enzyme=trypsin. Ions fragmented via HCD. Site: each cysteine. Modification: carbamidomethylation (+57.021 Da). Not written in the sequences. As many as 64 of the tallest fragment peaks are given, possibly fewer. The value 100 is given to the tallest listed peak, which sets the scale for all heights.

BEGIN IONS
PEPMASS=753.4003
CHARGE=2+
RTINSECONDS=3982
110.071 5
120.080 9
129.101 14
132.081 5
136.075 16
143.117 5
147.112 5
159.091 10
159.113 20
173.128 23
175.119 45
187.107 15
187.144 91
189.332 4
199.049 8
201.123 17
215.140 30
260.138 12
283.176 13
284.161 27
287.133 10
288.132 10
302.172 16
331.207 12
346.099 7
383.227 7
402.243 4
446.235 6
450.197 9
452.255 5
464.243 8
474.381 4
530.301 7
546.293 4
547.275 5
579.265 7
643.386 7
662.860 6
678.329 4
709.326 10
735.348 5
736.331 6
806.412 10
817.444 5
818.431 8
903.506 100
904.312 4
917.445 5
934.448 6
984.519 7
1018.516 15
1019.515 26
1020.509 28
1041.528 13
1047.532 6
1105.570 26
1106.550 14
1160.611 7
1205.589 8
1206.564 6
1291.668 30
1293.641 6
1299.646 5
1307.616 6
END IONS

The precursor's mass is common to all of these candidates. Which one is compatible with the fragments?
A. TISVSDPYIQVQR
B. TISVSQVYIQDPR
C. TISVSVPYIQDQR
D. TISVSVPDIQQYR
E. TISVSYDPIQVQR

Answer: A (TISVSDPYIQVQR). Number of matched b and y ions: 11 for A, 6 for B, 6 for C, 6 for D and 9 for E.

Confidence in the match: 0.99
Matched peaks: y7 903.506; a2 187.144; y1 175.119; b2 215.140; y11 1291.668; b3-H2O 284.161; y9 1105.570; internal IS-CO 173.128; internal SV-CO 159.113; internal IS 201.123; b3 302.172; immonium Y 136.075; y8 1018.516; internal SV 187.107; b4-H2O 383.227; y4 530.301; y5 643.386; y7^2 452.255; y3 402.243